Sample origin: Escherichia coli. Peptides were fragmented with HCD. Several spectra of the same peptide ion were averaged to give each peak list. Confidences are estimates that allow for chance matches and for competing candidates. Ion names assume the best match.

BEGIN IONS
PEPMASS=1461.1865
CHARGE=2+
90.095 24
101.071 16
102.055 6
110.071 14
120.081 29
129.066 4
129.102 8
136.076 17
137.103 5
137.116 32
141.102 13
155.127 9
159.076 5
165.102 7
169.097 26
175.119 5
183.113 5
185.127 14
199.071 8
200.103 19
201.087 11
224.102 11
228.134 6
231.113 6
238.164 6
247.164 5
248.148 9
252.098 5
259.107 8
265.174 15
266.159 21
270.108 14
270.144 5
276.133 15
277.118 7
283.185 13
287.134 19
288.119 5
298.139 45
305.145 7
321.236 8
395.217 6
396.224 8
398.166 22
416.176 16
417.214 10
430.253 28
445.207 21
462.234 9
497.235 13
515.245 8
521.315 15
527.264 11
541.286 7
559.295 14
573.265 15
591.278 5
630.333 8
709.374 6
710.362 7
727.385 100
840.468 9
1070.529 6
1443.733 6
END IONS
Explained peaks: y1+ 155.13 | y2+ 283.19 | y3+ 430.25 | y4+ 559.30 | y5+ 630.33 | y6+ 727.39 | y7+ 840.47 | b3+ 288.12 | b4+ 416.18 | b5+ 515.25 | y1-H2O+ 137.12 | y2-H2O+ 265.17 | y2-NH3+ 266.16 | y4-H2O+ 541.29 | y6-H2O+ 709.37 | y6-NH3+ 710.36 | b2-H2O+ 199.07 | b3-H2O+ 270.11 | b4-H2O+ 398.17 | b5-H2O+ 497.24 | a1+ 102.06 | int(PA-CO) 141.10 | int(SA) 159.08 | int(PA) 169.10 | int(AQ) 200.10 | int(AE) 201.09 | int(QV) 228.13 | int(TK[Label:13C(6)15N(2)]) 238.16 | int(EF-H2O) 259.11 | int(FQ) 276.13 | int(EF) 277.12 | int(SAQ) 287.13 | int(PAE) 298.14 | int(PAEF) 445.21 | int(PAEFQ) 573.27 | Q immonium 101.07 | F immonium 120.08 | Y immonium 136.08
Putative IDs:
* ESAQVFDTK[Label:13C(6)15N(2)]GNESDVYSSEIPAEFQK[Label:13C(6)15N(2)], probability 90%
Modifications: a heavy SILAC label on K9 and a heavy SILAC label on K26; Calculated monoisotopic mass: 2920.3585 Da; Cleavages seen: 10 of 25; Species: Escherichia coli; Stretches of unproven order: E1-A3, F6-E19